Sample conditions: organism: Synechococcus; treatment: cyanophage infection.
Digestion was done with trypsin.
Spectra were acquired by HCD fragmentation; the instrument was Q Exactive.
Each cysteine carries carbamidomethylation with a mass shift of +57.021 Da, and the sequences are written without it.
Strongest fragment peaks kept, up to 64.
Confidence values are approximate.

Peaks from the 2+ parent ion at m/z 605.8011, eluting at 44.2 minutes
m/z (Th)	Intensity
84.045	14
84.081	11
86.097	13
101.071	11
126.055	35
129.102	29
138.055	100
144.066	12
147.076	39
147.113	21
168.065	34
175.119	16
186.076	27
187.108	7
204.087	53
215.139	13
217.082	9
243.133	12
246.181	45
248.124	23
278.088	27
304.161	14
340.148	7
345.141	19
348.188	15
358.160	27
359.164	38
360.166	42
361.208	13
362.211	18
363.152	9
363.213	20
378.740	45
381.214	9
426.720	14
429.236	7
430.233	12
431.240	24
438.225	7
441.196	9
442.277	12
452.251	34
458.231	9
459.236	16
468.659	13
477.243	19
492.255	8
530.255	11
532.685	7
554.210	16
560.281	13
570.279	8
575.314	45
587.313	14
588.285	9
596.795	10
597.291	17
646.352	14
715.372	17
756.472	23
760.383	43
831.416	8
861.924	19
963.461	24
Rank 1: WATHGKPEER
Probability: 90%
Mods: none | Precursor mass error: -1.2 ppm | Backbone bonds with an ion: 6 of 9
Labelled peaks: 84.045 [imm(E-H2O)]; 84.081 [imm(K-NH3)]; 175.119 [y1+]; 304.161 [y2+]; 426.720 [y7++]; 477.243 [y8++]; 530.255 [y4+]; 596.795 [precursor-H2O++]; 597.291 [precursor-NH3++]; 715.372 [y6+]; 760.383 [b7-H2O+]